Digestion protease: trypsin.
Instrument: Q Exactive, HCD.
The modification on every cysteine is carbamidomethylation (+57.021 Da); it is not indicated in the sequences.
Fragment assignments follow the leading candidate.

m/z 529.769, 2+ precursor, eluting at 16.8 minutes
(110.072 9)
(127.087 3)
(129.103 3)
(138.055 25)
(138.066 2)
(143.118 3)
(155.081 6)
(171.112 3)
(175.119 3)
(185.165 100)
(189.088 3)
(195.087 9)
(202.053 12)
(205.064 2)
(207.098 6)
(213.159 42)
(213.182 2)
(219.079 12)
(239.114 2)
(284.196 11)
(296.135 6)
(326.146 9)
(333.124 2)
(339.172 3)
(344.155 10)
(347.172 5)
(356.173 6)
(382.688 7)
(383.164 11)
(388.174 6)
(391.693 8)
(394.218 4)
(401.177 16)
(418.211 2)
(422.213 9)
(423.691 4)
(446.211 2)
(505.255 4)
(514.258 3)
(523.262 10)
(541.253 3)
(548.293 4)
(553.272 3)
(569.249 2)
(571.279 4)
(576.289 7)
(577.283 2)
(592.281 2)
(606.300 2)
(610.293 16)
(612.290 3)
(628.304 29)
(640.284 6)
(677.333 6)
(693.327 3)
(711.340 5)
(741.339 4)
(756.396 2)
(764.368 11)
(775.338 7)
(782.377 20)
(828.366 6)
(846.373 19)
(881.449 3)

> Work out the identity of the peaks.
- 207.098: y2 +TS
- 344.155: y3 +H
- 401.177: y4 +G
- 514.258: y5 +I
- 571.279: y6 +G
- 628.304: y7 +G
- 775.338: y8 +M(ox)
- 388.174: y8^2+
- 846.373: y9 +A
- 423.691: y9^2+
- 213.159: b2 +LV
- 284.196: b3 +A
- 189.088: y2-H2O
- 326.146: y3-H2O
- 383.164: y4-H2O
- 553.272: y6-H2O
- 610.293: y7-H2O
- 711.340: y8-CH4SO
- 356.173: y8-CH4SO^2+
- 782.377: y9-CH4SO
- 828.366: y9-H2O
- 391.693: y9-CH4SO^2+
- 881.449: y10-CH4SO
- 185.165: a2
- 143.118: internal VA-CO
- 171.112: internal VA
- 195.087: internal GH
- 205.064: internal M(ox)G
- 219.079: internal AM(ox)
- 239.114: internal HT
- 296.135: internal GHT
- 333.124: internal AM(ox)GG
- 110.072: imm(H)

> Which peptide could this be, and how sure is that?
LVAM(ox)GGIGHTS, probability 0.99

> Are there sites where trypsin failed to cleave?
No missed sites.